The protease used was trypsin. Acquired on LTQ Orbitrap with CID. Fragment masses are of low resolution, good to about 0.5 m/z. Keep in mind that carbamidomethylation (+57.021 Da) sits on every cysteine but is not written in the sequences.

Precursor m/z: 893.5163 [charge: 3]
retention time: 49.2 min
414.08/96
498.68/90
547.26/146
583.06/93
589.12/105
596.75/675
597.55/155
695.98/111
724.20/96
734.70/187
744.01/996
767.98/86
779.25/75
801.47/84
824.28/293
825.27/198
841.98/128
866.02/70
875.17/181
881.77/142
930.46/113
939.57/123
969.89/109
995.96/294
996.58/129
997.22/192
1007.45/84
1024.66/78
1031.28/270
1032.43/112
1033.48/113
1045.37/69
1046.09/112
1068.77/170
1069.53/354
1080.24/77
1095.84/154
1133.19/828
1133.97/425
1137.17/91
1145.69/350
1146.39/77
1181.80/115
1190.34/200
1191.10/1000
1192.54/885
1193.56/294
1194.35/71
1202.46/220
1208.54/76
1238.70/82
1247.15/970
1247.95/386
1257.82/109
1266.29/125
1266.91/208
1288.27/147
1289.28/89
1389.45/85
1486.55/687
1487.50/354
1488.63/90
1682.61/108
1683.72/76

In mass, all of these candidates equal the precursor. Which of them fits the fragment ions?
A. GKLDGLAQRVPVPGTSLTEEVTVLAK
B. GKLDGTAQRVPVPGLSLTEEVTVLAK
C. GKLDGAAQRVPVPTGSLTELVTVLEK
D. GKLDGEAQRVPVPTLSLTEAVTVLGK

Answer: C
Totals of matched b and y ions: 7 for A, 6 for B, 34 for C and 10 for D.

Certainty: 99%
Annotation:
  414.08 b4
  498.68 b10^2
  547.26 b11^2
  589.12 y5
  596.75 b12^2
  695.98 b14^2
  724.20 b15^2 or b8-NH3
  734.70 y14-H2O^2
  744.01 y14^2
  767.98 b16^2
  801.47 y7
  824.28 b17^2
  841.98 y16^2
  866.02 b18-H2O^2
  875.17 b18^2
  930.46 y8 or b19-H2O^2
  939.57 b19^2
  969.89 y18^2
  995.96 b20^2
  1024.66 y19-H2O^2
  1031.28 y9
  1032.43 y9 13C
  1033.48 y19^2
  1045.37 b21^2
  1069.53 y20^2
  1133.19 y22^2
  1145.69 b23^2
  1191.10 y23^2
  1192.54 b12
  1193.56 b12 13C
  1202.46 b24^2
  1247.15 y24^2
  1266.91 b25^2
  1389.45 y13
  1486.55 y14
  1487.50 y14 13C
  1682.61 y16
  1683.72 y16 13C